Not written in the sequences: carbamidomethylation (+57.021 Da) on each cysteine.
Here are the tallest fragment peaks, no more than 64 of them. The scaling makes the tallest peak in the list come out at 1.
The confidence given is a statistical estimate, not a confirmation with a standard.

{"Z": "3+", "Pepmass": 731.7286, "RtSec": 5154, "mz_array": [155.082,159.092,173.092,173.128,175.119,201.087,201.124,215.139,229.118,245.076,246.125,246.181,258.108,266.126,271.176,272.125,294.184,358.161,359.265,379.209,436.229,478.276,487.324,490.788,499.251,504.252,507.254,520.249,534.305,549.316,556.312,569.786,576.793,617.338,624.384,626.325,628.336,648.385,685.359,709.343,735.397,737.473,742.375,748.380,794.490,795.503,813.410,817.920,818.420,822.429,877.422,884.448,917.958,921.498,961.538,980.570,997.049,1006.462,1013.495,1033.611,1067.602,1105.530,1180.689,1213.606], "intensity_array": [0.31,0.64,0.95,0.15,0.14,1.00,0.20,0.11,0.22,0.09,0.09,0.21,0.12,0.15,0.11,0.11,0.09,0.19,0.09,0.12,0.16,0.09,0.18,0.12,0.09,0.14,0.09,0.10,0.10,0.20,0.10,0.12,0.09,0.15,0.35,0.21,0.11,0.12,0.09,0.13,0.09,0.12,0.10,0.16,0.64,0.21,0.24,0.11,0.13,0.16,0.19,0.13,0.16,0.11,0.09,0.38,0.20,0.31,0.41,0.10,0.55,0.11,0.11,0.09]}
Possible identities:
#1 AEAGGLKEQELSWGLHQIVK	99%
Mods: none | Monoisotopic mass: 2192.1590 Da | Precursor mass error: +2.3 ppm | Explained intensity: 61% | Bond coverage: 13 of 19 | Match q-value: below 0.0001 | Protein match: N-terminal kinase-like protein (Scyl1, Q9EQC5) | Position in protein: 107-126 | Stretches of unproven order: A1-E2, G4-L6, K7-Q9, V19-K20
Ions assigned: immonium W at 159.092, a2+ at 173.092, internal-LS-CO at 173.128, b2+ at 201.087, internal-LS at 201.124, y2+ at 246.181, internal-EQ at 258.108, internal-HQ at 266.126, b3+ at 272.125, y3+ at 359.265, internal-LHQ at 379.209, internal-GLHQ at 436.229, internal-HQIV at 478.276, y4+ at 487.324, y8++ at 490.788, b6+ at 499.251, b10++ at 507.254, y9++ at 534.305, y5+ at 624.384, y6+ at 737.473, y7+ at 794.490, b9+ at 884.448, b17++ at 917.958, y17++ at 961.538, y8+ at 980.570, y18++ at 997.049, b10+ at 1013.495, y9+ at 1067.602, y10+ at 1180.689, b12+ at 1213.606
Probable second peptide in the scan: IDEVEEMLTNNR [z=2] - y1+ at 175.119, b2+ at 229.118, b3+ at 358.161, y4+ at 504.252, y5+ at 617.338, y6+ at 748.380, y7+ at 877.422, y8+ at 1006.462, y9+ at 1105.530

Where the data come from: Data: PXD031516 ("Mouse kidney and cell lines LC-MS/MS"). Source organism: Mus musculus. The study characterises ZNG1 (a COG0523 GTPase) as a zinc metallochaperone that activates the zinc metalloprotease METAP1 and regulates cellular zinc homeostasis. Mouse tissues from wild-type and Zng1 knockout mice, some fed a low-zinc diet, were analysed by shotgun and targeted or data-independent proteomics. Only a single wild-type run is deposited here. Experimental condition: genotype: wild type. Enzyme: trypsin. These are HCD spectra.